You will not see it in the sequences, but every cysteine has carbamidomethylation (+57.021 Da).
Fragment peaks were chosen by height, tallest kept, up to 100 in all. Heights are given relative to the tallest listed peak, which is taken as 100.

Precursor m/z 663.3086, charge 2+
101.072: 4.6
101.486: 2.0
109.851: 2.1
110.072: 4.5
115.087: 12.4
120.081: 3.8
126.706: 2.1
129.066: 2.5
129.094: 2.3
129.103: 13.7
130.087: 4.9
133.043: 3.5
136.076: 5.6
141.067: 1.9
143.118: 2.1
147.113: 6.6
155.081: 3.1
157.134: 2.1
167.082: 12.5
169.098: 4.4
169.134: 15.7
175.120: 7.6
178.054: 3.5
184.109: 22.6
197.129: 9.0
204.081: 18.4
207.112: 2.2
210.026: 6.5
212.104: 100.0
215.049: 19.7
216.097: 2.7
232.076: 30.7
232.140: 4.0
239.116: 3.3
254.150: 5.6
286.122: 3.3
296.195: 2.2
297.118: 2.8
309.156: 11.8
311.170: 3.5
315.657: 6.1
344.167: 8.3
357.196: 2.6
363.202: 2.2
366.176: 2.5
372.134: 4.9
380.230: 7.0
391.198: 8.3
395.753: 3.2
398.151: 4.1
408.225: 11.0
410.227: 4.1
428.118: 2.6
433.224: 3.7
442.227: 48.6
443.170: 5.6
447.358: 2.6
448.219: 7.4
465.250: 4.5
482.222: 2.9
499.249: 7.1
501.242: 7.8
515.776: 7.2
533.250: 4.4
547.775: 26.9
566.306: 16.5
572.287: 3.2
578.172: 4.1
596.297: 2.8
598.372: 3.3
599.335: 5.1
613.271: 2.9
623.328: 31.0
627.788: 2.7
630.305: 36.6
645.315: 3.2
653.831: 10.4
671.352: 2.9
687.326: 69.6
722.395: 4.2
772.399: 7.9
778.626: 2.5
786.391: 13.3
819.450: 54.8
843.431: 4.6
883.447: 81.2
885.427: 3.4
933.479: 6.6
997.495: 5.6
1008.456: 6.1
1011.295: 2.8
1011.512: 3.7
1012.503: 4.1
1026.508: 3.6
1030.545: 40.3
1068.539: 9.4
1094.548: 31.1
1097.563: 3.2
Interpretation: ACPNPVGPGPM(+15.99)GR
Posterior probability: 0.99
Modified residues: oxidation on M11; Matched intensity: 68%; Species: Gibberella zeae; Neutral mass: 1324.603 Da; Residues the ladder does not order: G9-M11
What each peak is:
212.10	int. GPG
883.45	y9
687.33	y7
819.45	y9-CH4SO
442.23	y9++
1030.55	y11-CH4SO
630.31	y6
1094.55	y11
623.33	y7-CH4SO
232.08	b2
547.78	y11++
204.08	a2
566.31	y6-CH4SO
786.39	y8
309.16	int. PNP
408.23	int. PNPV
344.17	y7++
175.12	y1
515.78	y11-CH4SO++
499.25	y10++
315.66	y6++
997.50	y10
443.17	b4
254.15	int. PVG
372.13	int. CPN
465.25	int. PNPVG
533.25	y5
722.40	y8-CH4SO
410.23	y9-CH4SO++
232.14	y2
311.17	int. NPV
133.04	imm. C(cam)
627.79	y12++

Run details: The sample was taken from Fusarium graminearum. Sample conditions: extract: stress granule-enriched fraction. Digestion of the proteins employed trypsin. Acquisition instrument: Q Exactive.